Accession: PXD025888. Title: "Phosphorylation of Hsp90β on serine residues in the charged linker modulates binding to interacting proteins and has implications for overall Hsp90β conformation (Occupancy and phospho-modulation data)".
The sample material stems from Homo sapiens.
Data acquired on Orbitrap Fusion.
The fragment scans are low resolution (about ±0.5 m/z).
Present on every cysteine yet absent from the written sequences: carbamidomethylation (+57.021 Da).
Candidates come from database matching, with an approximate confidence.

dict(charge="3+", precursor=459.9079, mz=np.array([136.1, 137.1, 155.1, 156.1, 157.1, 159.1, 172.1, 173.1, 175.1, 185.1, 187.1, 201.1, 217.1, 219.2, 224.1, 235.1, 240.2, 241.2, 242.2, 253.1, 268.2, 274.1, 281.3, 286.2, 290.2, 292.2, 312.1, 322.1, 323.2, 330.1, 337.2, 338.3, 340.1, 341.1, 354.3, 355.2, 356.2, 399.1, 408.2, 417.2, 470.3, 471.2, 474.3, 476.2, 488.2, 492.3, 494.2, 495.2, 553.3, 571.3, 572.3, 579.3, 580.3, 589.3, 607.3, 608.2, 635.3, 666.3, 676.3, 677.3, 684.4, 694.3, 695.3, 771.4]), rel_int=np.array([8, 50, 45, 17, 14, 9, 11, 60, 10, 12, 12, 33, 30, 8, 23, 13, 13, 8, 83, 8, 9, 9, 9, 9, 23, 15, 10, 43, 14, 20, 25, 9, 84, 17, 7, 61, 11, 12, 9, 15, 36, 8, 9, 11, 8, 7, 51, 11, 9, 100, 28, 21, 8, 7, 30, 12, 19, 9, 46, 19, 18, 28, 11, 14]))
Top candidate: SDHPGISITDLSK(+8) (secure)
Calculated monoisotopic mass: 1376.7027 Da | Bonds covered: 10 of 12 | Source protein: FACT complex subunit SSRP1 (SSRP1, Q08945) | Observed mass: 1376.702 Da | Order not fixed by the main ion series: S1-H3
Peak assignments:
  137.1 y1-H2O
  155.1 y1
  175.1 a2
  219.2 b4++
  224.1 y2-H2O
  242.2 y2
  286.2 y5++
  312.1 a3
  322.1 b3-H2O
  337.2 y3-H2O
  340.1 b3
  355.2 y3
  356.2 y3 M+1
  470.3 y4
  476.2 b5-H2O
  494.2 b5
  495.2 b5 M+1
  553.3 y5-H2O
  571.3 y5
  572.3 y5 M+1
  589.3 b6-H2O
  607.3 b6
  608.2 b6 M+1
  684.4 y6
  694.3 b7
  695.3 b7 M+1
  771.4 y7